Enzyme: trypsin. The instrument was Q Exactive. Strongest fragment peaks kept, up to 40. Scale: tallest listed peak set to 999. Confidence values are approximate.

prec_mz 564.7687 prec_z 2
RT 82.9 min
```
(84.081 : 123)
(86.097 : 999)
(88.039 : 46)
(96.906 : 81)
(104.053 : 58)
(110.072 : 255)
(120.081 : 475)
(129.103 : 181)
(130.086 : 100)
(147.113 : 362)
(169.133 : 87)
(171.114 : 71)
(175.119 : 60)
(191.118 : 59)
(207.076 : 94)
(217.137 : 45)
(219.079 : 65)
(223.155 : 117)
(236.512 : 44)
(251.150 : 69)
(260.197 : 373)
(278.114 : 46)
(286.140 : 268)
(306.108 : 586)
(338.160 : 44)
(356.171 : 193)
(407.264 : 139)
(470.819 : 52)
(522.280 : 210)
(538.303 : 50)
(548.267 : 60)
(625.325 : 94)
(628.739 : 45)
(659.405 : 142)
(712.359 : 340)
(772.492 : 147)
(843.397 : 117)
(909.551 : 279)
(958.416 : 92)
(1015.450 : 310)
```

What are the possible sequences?
LGDMSSYSIR
Confidence in the match: very strong
Alternative assignments: none close

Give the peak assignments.
Imm-L/I at 86.097, Imm-D at 88.039, Imm-M at 104.053, b2 at 171.114, y1 at 175.119, b3 at 286.140, y4 at 538.303, y5 at 625.325, y6 at 712.359, y7 at 843.397, y8 at 958.416, y9 at 1015.450

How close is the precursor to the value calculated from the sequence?
Compared with the calculated m/z (564.7713), the error amounts to -4.7 ppm.

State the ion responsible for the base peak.
The signal at m/z 86.097 corresponds to Imm-L/I, namely the immonium ion of leucine or isoleucine.

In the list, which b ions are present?
b2 and b3.

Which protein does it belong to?
Tumor protein D54 (Tpd52l2, Q6PCT3), residues 155 to 164.